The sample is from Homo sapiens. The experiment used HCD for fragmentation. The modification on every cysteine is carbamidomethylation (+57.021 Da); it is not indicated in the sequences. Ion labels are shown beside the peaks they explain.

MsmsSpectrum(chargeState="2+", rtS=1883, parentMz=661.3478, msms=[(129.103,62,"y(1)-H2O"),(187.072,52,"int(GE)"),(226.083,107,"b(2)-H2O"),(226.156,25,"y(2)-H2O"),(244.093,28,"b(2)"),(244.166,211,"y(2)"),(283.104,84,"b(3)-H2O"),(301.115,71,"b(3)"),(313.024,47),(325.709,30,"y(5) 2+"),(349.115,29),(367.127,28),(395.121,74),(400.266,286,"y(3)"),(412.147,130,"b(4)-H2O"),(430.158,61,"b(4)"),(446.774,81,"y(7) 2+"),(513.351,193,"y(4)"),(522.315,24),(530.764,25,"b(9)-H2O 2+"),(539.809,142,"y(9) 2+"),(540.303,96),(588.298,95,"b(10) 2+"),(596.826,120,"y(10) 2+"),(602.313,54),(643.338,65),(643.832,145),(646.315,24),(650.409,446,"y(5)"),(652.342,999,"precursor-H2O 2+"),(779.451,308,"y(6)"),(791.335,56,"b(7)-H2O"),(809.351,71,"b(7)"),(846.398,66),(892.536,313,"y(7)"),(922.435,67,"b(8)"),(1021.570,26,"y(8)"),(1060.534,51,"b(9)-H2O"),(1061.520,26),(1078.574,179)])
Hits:
1) ENGELEHIRPK, very high
Chemical formula: C56H92N18O19
Intensity explained: 83%
Protein: Platelet-activating factor acetylhydrolase IB subunit alpha1 (PAFAH1B3, Q15102)
Species: Homo sapiens
Neutral mass: 1320.681 Da